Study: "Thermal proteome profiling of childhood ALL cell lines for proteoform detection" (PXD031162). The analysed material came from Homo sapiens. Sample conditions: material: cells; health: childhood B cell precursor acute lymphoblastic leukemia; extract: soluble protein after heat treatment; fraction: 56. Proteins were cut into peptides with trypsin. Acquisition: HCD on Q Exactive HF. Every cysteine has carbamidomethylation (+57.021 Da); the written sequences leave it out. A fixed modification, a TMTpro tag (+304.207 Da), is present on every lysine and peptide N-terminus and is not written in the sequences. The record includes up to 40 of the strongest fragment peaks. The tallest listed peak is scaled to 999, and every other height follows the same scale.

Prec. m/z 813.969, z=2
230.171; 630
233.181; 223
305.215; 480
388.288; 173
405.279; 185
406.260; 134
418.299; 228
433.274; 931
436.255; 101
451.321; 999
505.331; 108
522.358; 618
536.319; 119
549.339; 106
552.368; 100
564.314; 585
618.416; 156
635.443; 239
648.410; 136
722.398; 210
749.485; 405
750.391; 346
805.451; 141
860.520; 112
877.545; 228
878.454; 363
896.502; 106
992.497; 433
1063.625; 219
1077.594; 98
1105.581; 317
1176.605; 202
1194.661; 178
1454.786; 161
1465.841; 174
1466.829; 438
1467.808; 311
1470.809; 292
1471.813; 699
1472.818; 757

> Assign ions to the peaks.
tag ion: 305.215
a(1): 405.279
b(1): 433.274
y(1): 451.321
y(2)-NH3: 505.331
y(2): 522.358
a(2): 536.319
b(2): 564.314
y(3)-NH3: 618.416
y(3): 635.443
a(3): 722.398
y(4): 749.485
b(3): 750.391
prec-NH3++: 805.451
y(5)-NH3: 860.520
y(5): 877.545
b(4): 878.454
b(5): 992.497
y(6): 1063.625
b(6): 1105.581
y(7): 1194.661

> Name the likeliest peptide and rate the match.
  QMWQNLAK	0.99

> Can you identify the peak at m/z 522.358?
Identity of m/z 522.358: y(2) - the last 2 residues (AK), charge 1+.

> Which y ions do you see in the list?
y1, y2, y3, y4, y5, y6 and y7.

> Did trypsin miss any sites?
It has none.

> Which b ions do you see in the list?
b1, b2, b3, b4, b5 and b6.